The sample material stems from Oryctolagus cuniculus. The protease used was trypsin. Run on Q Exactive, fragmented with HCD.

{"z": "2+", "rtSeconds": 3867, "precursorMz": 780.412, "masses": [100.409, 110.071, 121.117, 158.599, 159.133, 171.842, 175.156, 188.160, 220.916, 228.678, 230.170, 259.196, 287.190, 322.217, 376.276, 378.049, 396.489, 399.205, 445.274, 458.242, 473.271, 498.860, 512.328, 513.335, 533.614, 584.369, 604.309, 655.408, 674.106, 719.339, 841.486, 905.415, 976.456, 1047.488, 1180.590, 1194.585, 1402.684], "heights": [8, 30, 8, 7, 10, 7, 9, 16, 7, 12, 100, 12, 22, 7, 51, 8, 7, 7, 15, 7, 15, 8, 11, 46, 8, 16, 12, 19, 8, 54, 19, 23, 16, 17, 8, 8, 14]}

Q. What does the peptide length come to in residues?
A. 9 residues long.

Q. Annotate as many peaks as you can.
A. tag ion 230.170, b4 719.339, y1 376.276, y2 513.335, imm H 110.071, b5 905.415, b1 287.190, y5 841.486, y4 655.408, b7 1047.488, y3 584.369, b6 976.456, b2 473.271, a2 445.274, a1 259.196, b3 604.309

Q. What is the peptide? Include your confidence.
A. (tmt)-GWMDWAAHK(tmt) [0.99]

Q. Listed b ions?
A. b1, b2, b3, b4, b5, b6 and b7.

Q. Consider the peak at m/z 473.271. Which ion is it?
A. What appears at m/z 473.271 is b2, namely the first 2 residues (GW), charge 1+.

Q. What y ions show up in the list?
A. y1, y2, y3, y4 and y5.